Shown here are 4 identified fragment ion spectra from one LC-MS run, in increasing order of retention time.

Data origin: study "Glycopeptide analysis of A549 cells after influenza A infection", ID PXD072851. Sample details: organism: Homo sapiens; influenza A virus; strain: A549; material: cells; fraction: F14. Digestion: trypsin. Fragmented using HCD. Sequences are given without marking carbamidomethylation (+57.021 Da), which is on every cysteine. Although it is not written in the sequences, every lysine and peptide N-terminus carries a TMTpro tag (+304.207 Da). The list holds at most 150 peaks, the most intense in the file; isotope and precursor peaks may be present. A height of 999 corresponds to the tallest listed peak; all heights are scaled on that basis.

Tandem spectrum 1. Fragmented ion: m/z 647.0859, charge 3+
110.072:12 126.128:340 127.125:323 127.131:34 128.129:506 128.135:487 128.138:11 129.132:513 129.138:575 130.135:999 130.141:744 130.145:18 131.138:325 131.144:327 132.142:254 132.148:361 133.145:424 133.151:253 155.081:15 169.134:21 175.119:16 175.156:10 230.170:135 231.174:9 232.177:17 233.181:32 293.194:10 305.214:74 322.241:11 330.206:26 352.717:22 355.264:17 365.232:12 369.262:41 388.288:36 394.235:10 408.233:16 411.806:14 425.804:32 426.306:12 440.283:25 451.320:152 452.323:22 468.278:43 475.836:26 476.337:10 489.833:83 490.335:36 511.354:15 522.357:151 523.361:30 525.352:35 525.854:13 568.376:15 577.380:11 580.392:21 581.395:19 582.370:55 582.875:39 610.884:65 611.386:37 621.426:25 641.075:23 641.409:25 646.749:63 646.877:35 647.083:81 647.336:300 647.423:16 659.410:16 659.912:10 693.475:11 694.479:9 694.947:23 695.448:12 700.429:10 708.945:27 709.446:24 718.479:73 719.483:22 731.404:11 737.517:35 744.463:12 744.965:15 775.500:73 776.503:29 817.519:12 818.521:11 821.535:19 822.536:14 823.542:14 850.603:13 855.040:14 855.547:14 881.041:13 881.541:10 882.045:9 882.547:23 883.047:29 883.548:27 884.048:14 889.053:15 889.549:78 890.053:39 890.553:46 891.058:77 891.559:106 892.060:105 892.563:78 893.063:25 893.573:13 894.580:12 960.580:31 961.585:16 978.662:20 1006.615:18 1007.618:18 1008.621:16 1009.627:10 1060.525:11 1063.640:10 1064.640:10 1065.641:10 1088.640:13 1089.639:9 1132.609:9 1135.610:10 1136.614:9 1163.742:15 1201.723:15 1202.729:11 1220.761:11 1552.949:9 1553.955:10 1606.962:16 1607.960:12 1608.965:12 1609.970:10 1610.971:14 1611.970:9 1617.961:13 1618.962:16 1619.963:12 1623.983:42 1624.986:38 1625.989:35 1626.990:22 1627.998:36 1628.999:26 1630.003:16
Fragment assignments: y1 (451.320) | y2 (522.357) | y3 (621.426) | y4 (718.479) | y5 (775.500) | y6 (889.549) | y7 (960.580) | y8 (1088.640) | y9 (1201.723) | b1 (737.517) | b1^2 (369.262) | b2 (850.603) | b2^2 (425.804) | b3 (978.662) | b3^2 (489.833) | b4^2 (525.352) | b5 (1163.742) | b5^2 (582.370) | b6 (1220.761) | b6^2 (610.884) | b7^2 (659.410) | b8^2 (708.945) | b9^2 (744.463) | b8-NH3^2 (700.429) | parent-NH3^3 (641.075) | parent^3 (646.749) | int(GP) (155.081) | whole tag (305.214) | tag reporter (126.128) | tag reporter (127.125) | tag reporter (127.131) | tag reporter (128.129) | tag reporter (128.135) | tag reporter (128.138) | tag reporter (129.132) | tag reporter (129.138) | tag reporter (130.135) | tag reporter (130.141) | tag reporter (130.145) | tag reporter (131.138) | tag reporter (131.144) | tag reporter (132.142) | tag reporter (132.148) | tag reporter (133.145) | tag reporter (133.151) | b2^2 iso1 (426.306) | y1 iso1 (452.323) | b3^2 iso1 (490.335) | y2 iso1 (523.361) | b4^2 iso1 (525.854) | b5^2 iso1 (582.875) | b6^2 iso1 (611.386) | parent-NH3^3 iso1 (641.409) | parent^3 iso1 (647.083) | parent^3 iso2 (647.423) | b7^2 iso1 (659.912) | b8^2 iso1 (709.446) | y4 iso1 (719.483) | b9^2 iso1 (744.965) | y5 iso1 (776.503) | y6 iso1 (890.553) | y7 iso1 (961.585) | y8 iso1 (1089.639) | y9 iso1 (1202.729)
Suggested sequence: KLQANGPVAK isolated at M+1, almost certain, 99%
Calculated mass: 1937.2244 Da | Taxon: Homo sapiens | Neutral mass: 1938.236 Da (M+1 peak) | Order not shown by the fragments: none

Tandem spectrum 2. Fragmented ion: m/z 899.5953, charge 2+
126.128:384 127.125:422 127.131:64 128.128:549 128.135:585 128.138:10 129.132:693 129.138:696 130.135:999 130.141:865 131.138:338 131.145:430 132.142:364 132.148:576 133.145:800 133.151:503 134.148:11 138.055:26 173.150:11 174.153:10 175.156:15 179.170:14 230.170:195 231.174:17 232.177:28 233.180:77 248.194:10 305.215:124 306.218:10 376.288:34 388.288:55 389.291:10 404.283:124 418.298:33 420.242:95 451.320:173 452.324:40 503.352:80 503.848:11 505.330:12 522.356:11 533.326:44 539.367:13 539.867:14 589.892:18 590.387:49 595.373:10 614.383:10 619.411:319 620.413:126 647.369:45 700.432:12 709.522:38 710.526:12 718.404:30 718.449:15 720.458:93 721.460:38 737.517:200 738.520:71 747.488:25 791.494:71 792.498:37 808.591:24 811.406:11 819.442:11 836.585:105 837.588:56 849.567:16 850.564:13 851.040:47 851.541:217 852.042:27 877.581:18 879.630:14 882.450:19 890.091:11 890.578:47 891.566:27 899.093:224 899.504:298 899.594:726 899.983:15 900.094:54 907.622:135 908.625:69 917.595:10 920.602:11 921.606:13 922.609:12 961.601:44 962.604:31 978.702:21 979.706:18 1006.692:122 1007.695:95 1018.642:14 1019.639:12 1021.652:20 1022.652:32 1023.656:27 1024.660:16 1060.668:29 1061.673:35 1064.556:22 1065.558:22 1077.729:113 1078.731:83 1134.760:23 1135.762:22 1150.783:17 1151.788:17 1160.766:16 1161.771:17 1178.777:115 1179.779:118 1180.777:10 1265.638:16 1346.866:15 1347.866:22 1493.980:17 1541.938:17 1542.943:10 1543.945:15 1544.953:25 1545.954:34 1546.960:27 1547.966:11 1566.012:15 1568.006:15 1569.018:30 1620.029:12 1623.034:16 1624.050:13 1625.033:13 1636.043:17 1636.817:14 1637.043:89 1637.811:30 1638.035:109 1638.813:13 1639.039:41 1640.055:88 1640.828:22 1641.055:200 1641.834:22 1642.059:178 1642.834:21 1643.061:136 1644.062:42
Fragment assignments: y1 (451.320) | y2 (522.356) | y3 (619.411) | y4 (720.458) | y5 (791.494) | y7 (961.601) | y8 (1060.668) | b1 (737.517) | b2 (836.585) | b3 (907.622) | b4 (1006.692) | b5 (1077.729) | b5^2 (539.367) | b6 (1178.777) | b6^2 (589.892) | b8 (1346.866) | y2-NH3 (505.330) | b6-H2O (1160.766) | a1 (709.522) | a2 (808.591) | a3 (879.630) | a4 (978.702) | a6 (1150.783) | parent-H2O^2 (890.091) | parent^2 (899.093) | whole tag (305.215) | tag reporter (126.128) | tag reporter (127.125) | tag reporter (127.131) | tag reporter (128.128) | tag reporter (128.135) | tag reporter (128.138) | tag reporter (129.132) | tag reporter (129.138) | tag reporter (130.135) | tag reporter (130.141) | tag reporter (131.138) | tag reporter (131.145) | tag reporter (132.142) | tag reporter (132.148) | tag reporter (133.145) | tag reporter (133.151) | tag reporter (134.148) | whole tag iso1 (306.218) | y1 iso1 (452.324) | b5^2 iso1 (539.867) | y3 iso1 (620.413) | a1 iso1 (710.526) | y4 iso1 (721.460) | b1 iso1 (738.520) | y5 iso1 (792.498) | b2 iso1 (837.588) | parent^2 iso1 (899.594) | parent^2 iso2 (900.094) | b3 iso1 (908.625) | y7 iso1 (962.604) | a4 iso1 (979.706) | b4 iso1 (1007.695) | y8 iso1 (1061.673) | b5 iso1 (1078.731) | a6 iso1 (1151.788) | b6-H2O iso1 (1161.771) | b6 iso1 (1179.779) | b6 iso2 (1180.777) | b8 iso1 (1347.866)
Suggested sequence: KVAVATPAK isolated at M+1, almost certain, 99%
Calculated mass: 1796.1705 Da | Taxon: Homo sapiens | Neutral mass: 1797.176 Da (M+1 peak) | Order not shown by the fragments: none

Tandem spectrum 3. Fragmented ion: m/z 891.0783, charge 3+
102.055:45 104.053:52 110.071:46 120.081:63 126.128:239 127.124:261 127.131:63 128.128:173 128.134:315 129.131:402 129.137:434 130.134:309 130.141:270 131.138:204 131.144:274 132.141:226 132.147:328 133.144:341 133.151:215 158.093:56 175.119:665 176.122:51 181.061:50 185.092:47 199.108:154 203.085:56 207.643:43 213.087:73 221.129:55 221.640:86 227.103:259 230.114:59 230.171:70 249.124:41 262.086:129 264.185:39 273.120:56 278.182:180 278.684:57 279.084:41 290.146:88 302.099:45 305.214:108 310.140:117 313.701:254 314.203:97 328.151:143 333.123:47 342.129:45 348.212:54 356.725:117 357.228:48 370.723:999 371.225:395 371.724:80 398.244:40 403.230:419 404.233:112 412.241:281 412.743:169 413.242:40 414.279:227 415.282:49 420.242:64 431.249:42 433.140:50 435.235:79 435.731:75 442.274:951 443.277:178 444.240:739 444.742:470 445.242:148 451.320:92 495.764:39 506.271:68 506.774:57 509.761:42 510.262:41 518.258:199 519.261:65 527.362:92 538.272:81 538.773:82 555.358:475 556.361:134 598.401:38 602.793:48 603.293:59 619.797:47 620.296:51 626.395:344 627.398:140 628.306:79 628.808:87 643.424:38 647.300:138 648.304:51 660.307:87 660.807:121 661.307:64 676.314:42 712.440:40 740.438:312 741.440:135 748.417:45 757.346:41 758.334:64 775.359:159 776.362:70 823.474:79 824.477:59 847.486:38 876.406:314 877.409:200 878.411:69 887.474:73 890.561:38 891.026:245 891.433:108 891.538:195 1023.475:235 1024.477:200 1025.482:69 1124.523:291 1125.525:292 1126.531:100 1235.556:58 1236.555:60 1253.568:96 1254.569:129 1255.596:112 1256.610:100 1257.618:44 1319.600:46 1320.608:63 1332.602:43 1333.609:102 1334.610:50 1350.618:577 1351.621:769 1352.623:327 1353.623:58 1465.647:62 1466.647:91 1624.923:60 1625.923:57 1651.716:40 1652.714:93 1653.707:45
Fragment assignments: y1 (175.119) | y2 (290.146) | y3 (403.230) | y4 (518.258) | y5 (647.300) | y6 (775.359) | y7 (876.406) | y8 (1023.475) | y9 (1124.523) | y10 (1253.568) | y11 (1350.618) | y12 (1465.647) | y14 (1651.716) | b1 (442.274) | b1^2 (221.640) | b2 (555.358) | b2^2 (278.182) | b3 (626.395) | b3^2 (313.701) | b4 (740.438) | b4^2 (370.723) | b5 (887.474) | b5^2 (444.240) | b6^2 (509.761) | b7^2 (538.272) | b8^2 (602.793) | b9 (1319.600) | b9^2 (660.307) | y1-NH3 (158.093) | y2-NH3 (273.120) | y6-H2O (757.346) | y6-NH3 (758.334) | y10-H2O (1235.556) | y11-H2O (1332.602) | b5-CH4SO (823.474) | b5-H2O^2 (435.235) | b5-NH3^2 (435.731) | a1 (414.279) | a2 (527.362) | a3 (598.401) | a4 (712.440) | int(DP-CO) (185.092) | int(PE-CO) (199.108) | int(DP) (213.087) | int(TF-CO) (221.129) | int(PE) (227.103) | int(TQ) (230.114) | int(TF) (249.124) | int(NM(+15.99)) (262.086) | int(M(+15.99)M) (279.084) | int(GED) (302.099) | int(PET-H2O) (310.140) | int(PET) (328.151) | int(ANM(+15.99)) (333.123) | int(EDP) (342.129) | int(MGED) (433.140) | imm(E) (102.055) | imm(M) (104.053) | imm(H) (110.071) | imm(F) (120.081) | whole tag (305.214) | tag reporter (126.128) | tag reporter (127.124) | tag reporter (127.131) | tag reporter (128.128) | tag reporter (128.134) | tag reporter (129.131) | tag reporter (129.137) | tag reporter (130.134) | tag reporter (130.141) | tag reporter (131.138) | tag reporter (131.144) | tag reporter (132.141) | tag reporter (132.147) | tag reporter (133.144) | tag reporter (133.151) | y1 iso1 (176.122) | b2^2 iso1 (278.684) | b3^2 iso1 (314.203) | b4^2 iso1 (371.225) | b4^2 iso2 (371.724) | y3 iso1 (404.233) | a1 iso1 (415.282) | b1 iso1 (443.277) | b5^2 iso1 (444.742) | b5^2 iso2 (445.242) | b6^2 iso1 (510.262) | y4 iso1 (519.261) | b7^2 iso1 (538.773) | b2 iso1 (556.361) | b8^2 iso1 (603.293) | b3 iso1 (627.398) | y5 iso1 (648.304) | b9^2 iso1 (660.807) | b9^2 iso2 (661.307) | b4 iso1 (741.440) | y6 iso1 (776.362) | b5-CH4SO iso1 (824.477) | y7 iso1 (877.409) | y7 iso2 (878.411) | y8 iso1 (1024.477) | y8 iso2 (1025.482) | y9 iso1 (1125.525) | y9 iso2 (1126.531) | y10-H2O iso1 (1236.555) | y10 iso1 (1254.569) | b9 iso1 (1320.608) | y11-H2O iso1 (1333.609) | y11-H2O iso2 (1334.610) | y11 iso1 (1351.621) | y11 iso2 (1352.623) | y11 iso3 (1353.623) | y12 iso1 (1466.647) | y14 iso1 (1652.714) | y14 iso2 (1653.707)
Suggested sequence: HLANM(+15.99)MGEDPETFTQEDIDR isolated at M+2, almost certain, 99%
Calculated mass: 2668.2070 Da | Taxon: Homo sapiens | Neutral mass: 2670.213 Da (M+2 peak) | Order not shown by the fragments: none

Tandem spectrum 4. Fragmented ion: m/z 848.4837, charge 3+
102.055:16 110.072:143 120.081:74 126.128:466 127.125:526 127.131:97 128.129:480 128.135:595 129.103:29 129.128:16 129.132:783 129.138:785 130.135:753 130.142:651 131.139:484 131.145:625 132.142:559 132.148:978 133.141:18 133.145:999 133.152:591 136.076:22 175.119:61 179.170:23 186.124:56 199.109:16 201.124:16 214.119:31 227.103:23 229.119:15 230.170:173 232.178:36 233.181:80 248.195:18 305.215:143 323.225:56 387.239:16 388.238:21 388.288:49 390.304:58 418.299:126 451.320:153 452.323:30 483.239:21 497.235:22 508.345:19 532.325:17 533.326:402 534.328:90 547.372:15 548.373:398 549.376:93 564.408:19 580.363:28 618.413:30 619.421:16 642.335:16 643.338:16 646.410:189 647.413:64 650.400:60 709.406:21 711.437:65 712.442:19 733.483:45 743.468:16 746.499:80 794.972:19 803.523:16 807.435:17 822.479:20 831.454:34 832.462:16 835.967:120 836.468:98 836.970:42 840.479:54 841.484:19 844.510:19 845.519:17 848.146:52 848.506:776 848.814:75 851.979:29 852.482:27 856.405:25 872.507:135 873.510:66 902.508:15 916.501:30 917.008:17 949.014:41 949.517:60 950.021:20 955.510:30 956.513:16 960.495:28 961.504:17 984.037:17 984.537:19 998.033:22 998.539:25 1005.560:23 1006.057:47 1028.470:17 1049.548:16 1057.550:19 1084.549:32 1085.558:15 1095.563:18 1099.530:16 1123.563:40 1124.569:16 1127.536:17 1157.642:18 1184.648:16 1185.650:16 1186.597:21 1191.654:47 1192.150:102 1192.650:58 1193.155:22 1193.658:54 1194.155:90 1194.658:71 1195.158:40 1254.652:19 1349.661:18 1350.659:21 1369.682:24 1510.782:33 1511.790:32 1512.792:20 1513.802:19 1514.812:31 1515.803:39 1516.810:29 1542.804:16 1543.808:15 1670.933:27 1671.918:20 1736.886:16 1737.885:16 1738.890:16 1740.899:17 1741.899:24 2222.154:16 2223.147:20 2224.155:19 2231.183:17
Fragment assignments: y1 (451.320) | y2 (548.373) | y3 (711.437) | y4 (840.479) | y5 (955.510) | y6 (1084.549) | y9 (1670.933) | y9^2 (835.967) | y11^2 (949.014) | y12^2 (1005.560) | b1 (418.299) | b2 (533.326) | b3 (646.410) | b4 (743.468) | b5 (872.507) | b10^2 (851.979) | b11^2 (916.501) | b12^2 (998.033) | a1 (390.304) | a3 (618.413) | a5 (844.510) | parent^3 (848.146) | int(PE-CO) (199.109) | int(DL-CO) (201.124) | int(PE) (227.103) | int(DL) (229.119) | int(PGKED) (831.454) | int(PGKEDE) (960.495) | imm(E) (102.055) | imm(Y) (136.076) | whole tag (305.215) | tag reporter (126.128) | tag reporter (127.125) | tag reporter (127.131) | tag reporter (128.129) | tag reporter (128.135) | tag reporter (129.128) | tag reporter (129.132) | tag reporter (129.138) | tag reporter (130.135) | tag reporter (130.142) | tag reporter (131.139) | tag reporter (131.145) | tag reporter (132.142) | tag reporter (132.148) | tag reporter (133.141) | tag reporter (133.145) | tag reporter (133.152) | y1 iso1 (452.323) | b2 iso1 (534.328) | y2 iso1 (549.376) | a3 iso1 (619.421) | b3 iso1 (647.413) | y3 iso1 (712.442) | int(PGKED) iso1 (832.462) | y9^2 iso1 (836.468) | y9^2 iso2 (836.970) | y4 iso1 (841.484) | a5 iso1 (845.519) | b10^2 iso1 (852.482) | b5 iso1 (873.510) | b11^2 iso1 (917.008) | y11^2 iso1 (949.517) | y11^2 iso2 (950.021) | y5 iso1 (956.513) | int(PGKEDE) iso1 (961.504) | b12^2 iso1 (998.539) | y12^2 iso1 (1006.057) | y6 iso1 (1085.558)
Suggested sequence: LDLPEPGKEDEYPK isolated at M+1, almost certain, 99%
Calculated mass: 2541.4148 Da | Taxon: Homo sapiens | Neutral mass: 2542.429 Da (M+1 peak) | Order not shown by the fragments: P6-K8